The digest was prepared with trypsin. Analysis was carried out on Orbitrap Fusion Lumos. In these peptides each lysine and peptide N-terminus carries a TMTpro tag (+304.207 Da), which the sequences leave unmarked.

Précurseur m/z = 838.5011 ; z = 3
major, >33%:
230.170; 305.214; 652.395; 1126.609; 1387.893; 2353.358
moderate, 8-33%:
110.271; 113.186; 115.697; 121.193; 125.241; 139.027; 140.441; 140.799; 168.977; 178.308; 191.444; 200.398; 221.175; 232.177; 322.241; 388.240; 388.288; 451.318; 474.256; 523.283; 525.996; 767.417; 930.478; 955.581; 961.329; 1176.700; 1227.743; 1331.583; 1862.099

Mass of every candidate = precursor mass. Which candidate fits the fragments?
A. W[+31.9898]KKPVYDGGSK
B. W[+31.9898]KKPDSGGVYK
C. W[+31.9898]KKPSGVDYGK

A

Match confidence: highly likely, 90%
Peak labels:
tag ion	305.21
y1	451.32
b1	523.28
y4	652.40
y5	767.42
y6	930.48
b2	955.58
y8	1126.61
b3	1387.89
b7	1862.10